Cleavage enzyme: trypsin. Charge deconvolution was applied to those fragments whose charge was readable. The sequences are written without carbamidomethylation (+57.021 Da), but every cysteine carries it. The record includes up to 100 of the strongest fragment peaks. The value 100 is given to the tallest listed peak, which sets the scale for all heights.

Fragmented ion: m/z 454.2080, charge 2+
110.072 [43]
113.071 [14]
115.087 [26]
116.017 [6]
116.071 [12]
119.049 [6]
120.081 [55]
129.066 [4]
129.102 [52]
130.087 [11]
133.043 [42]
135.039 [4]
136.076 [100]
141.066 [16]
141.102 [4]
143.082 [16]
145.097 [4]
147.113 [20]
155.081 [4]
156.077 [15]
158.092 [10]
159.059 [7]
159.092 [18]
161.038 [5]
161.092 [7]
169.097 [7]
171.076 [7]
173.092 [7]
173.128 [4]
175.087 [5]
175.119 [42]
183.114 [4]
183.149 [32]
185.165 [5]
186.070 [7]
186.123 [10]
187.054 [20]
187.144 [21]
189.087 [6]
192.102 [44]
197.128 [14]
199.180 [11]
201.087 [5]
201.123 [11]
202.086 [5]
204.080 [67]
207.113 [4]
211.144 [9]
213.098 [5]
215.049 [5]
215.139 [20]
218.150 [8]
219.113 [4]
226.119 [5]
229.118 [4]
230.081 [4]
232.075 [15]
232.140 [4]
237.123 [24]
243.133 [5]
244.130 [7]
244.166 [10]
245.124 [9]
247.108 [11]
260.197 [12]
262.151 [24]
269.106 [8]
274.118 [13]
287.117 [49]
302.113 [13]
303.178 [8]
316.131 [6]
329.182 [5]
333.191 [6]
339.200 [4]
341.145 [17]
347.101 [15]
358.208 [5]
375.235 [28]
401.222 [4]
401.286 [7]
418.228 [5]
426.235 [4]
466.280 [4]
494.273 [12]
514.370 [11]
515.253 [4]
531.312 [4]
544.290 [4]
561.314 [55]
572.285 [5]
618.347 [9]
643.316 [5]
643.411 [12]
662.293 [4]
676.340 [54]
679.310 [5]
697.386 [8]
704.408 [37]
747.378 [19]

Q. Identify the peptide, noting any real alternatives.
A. CADWLSR
Certainty: 99%
Could also be: none in contention

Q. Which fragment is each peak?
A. a1 133.04, y1-NH3 158.09, immonium W 159.09, y1 175.12, a2 204.08, b2 232.08, y2-NH3 245.12, y2 262.15, b3 347.10, y3-NH3 358.21, y3 375.24, y4-NH3 544.29, y4 561.31, y5 676.34, y6 747.38

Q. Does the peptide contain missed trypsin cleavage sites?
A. There are none.